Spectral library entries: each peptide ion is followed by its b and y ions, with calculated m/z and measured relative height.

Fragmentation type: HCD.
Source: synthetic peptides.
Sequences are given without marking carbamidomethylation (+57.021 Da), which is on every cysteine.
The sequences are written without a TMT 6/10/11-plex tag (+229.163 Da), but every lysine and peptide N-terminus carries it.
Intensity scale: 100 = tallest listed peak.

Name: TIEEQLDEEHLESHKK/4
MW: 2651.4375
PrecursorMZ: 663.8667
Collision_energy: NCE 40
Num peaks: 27
331.218 37 b1
367.270 13 y2 2+
376.276 60 y1
435.800 20 y3 2+
444.302 54 b2
446.275 19 y7 3+
479.316 50 y4 2+
532.303 3 y9 3+
543.837 84 y5 2+
573.345 99 b3
600.379 100 y6 2+
668.909 39 y7 2+
702.387 95 b4
727.354 12 b10 2+
797.951 13 y9 2+
830.446 77 b5
855.465 15 y10 2+
870.593 7 y3
912.007 9 y11 2+
943.530 18 b6
957.625 13 y4
1040.557 6 y13 2+
1058.557 41 b7
1086.667 11 y5
1187.599 22 b8
1199.751 6 y6
1316.642 23 b9

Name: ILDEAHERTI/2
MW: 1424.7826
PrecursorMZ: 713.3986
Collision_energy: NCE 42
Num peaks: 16
132.102 11 y1
343.254 93 b1
389.251 56 y3
454.756 24 b6 2+
456.338 29 b2
518.293 17 y4
519.277 15 b7 2+
571.365 100 b3
597.327 16 b8 2+
700.408 92 b4
726.389 54 y6
771.445 99 b5
855.432 92 y7
908.504 20 b6
970.459 39 y8
1083.543 30 y9

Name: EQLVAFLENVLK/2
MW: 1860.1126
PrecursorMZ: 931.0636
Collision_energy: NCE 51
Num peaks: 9
359.213 77 b1
376.276 12 y1
487.271 100 b2
489.360 7 y2
588.428 1 y3
600.355 51 b3
699.424 29 b4
770.461 20 b5
917.529 5 b6

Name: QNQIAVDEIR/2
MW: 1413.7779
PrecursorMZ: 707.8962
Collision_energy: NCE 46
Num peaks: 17
175.119 100 y1
288.203 82 y2
358.229 42 b1
417.246 43 y3
472.272 39 b2
529.285 1 y9 2+
532.273 6 y4
600.330 70 b3
631.341 3 y5
702.378 7 y6
713.414 20 b4
784.451 14 b5
815.462 3 y7
883.520 2 b6
943.521 1 y8
998.547 5 b7
1057.564 2 y9